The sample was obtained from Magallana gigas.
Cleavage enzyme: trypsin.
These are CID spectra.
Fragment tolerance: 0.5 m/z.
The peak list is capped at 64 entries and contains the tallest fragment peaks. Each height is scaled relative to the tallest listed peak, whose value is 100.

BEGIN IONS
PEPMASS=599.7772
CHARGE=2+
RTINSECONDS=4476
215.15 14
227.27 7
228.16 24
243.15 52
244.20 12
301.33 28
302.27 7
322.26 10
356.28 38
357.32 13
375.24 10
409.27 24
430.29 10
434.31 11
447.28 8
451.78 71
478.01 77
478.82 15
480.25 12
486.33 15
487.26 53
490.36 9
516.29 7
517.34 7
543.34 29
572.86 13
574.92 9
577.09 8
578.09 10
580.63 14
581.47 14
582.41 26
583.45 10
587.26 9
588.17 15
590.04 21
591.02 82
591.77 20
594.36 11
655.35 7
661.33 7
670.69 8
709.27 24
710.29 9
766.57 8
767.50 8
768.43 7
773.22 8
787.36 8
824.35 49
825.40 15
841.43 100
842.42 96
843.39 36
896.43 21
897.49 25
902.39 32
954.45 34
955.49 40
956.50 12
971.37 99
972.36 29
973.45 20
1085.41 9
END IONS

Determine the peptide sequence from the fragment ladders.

The precursor m/z of 599.7772 at charge 2+ translates to a neutral mass of 1197.540 Da.

The y series is read from the C-terminus and starts from water plus a proton (19.018):
y2 322.26: +303.24 = a mass that would fit F + R, or M(+15.99) + R
y3 409.27: +87.01 = S
y4 480.25: +70.98 = A
y5 594.36: +114.11 = N
y6 709.27: +114.91 = D
y7 824.35: +115.08 = D
y8 971.37: +147.02 = F
y9 1085.41: +114.04 = N
From the end of the y ladder to the whole peptide (MH+): 113.14 = L/I

b series, N-terminal residue first, counted from a proton (1.007):
b2 228.16: +227.15 = a mass that would fit A + R, or K/Q + V, or L/I + N
b3 375.24: +147.08 = F
b4 490.36: +115.12 = D

These singly charged ions give only part of the sequence: LNFDDNAS<303.24>. Read L as L or I.

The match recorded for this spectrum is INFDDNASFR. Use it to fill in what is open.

FR weighs 303.170, for the gap of 303.24.
Peptide mass: 1197.541 Da (calculated).

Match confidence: high
Annotation: b2 (228.16), y2 (322.26), b3 (375.24), y3 (409.27), y4 (480.25), y8^2 (486.33), b4 (490.36), y9^2 (543.34), b5-H2O (587.26), b5-NH3 (588.17), prec-H2O^2 (591.02), y5 (594.36), y6 (709.27), y6 isotope (710.29), b7-NH3 (773.22), y7 (824.35), y7 isotope (825.40), y8 (971.37), y8 isotope (972.36), y9 (1085.41)